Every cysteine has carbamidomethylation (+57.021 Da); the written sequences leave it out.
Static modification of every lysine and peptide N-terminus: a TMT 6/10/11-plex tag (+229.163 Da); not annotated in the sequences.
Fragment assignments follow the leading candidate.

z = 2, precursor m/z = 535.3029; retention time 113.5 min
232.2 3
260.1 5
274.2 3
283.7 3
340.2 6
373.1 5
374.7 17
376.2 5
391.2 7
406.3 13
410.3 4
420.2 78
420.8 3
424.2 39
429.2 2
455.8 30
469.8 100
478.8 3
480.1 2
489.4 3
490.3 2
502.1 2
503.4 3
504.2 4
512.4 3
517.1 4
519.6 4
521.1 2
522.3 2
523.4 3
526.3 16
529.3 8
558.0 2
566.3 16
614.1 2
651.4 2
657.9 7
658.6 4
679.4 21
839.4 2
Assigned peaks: 391.2 = y3 +CVL; 504.2 = y4 +L; 429.2 = b2 +QA; 566.3 = b3 +H; 679.4 = b4 +L; 839.4 = b5 +C; 420.2 = b5^2; 469.8 = b6^2 +V; 373.1 = y3-H2O; 651.4 = a4; 526.3 = precursor-H2O^2
Possible sequences: {"QAHLCVL": "high"}
Theoretical neutral mass: 1068.5953 Da
Intensity explained: 57%
Cleavages seen: 5 of 6
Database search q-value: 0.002
Order taken from the database: Q1-A2

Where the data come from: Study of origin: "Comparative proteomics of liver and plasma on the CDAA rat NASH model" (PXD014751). The sample was obtained from Rattus norvegicus. Sample details: strain: Han Wistar (RjHan:WI); time: 12 weeks on diet; diet: CDAA and CSAA animals mixed in one TMT plex. The digesting enzyme was trypsin. MS instrument: Orbitrap Fusion Lumos | fragmentation: CID. Fragment tolerance: 0.5 m/z.